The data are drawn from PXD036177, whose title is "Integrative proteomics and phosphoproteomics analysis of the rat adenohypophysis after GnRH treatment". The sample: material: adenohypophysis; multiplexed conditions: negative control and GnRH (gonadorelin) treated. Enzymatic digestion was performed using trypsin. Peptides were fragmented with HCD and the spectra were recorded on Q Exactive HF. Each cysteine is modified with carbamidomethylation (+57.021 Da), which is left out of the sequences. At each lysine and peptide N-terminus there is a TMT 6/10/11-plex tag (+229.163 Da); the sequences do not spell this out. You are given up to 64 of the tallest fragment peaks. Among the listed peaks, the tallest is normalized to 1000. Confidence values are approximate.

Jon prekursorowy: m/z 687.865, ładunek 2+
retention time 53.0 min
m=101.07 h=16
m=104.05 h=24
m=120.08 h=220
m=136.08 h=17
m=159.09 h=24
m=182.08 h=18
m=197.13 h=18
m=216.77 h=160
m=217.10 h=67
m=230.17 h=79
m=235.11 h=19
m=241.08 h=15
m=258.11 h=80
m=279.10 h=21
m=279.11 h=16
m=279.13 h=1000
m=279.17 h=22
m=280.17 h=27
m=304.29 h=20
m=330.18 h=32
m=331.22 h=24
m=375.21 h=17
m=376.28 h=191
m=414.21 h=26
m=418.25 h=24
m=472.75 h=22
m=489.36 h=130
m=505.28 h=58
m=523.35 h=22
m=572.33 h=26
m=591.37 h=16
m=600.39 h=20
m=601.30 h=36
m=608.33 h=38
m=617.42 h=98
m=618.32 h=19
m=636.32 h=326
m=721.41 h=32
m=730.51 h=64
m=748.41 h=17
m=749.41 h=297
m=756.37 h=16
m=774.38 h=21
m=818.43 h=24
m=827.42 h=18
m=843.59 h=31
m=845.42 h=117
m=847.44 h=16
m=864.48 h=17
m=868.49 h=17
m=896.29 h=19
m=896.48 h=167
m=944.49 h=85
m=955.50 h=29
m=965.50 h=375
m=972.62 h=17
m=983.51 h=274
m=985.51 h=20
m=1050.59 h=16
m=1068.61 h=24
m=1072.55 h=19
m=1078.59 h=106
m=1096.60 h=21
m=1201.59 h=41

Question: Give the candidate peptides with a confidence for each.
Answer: TSSMIFSIPY (99%)

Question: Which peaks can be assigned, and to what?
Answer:
* 279.13 = y2
* 965.50 = b7-H2O
* 636.32 = b4
* 749.41 = b5
* 983.51 = b7
* 120.08 = F immonium
* 896.48 = b6
* 1078.59 = b8-H2O
* 230.17 = tag ion
* 217.10 = FS-H2O internal
* 505.28 = b3
* 608.33 = a4
* 721.41 = a5
* 331.22 = b1
* 104.05 = M immonium
* 418.25 = b2
* 1096.60 = b8
* 618.32 = b4-H2O
* 235.11 = FS internal
* 182.08 = y1
* 136.08 = Y immonium
* 868.49 = a6

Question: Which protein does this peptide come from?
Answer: Oxaloacetate tautomerase FAHD1, mitochondrial (Fahd1, Q6AYQ8), residues 159 to 168.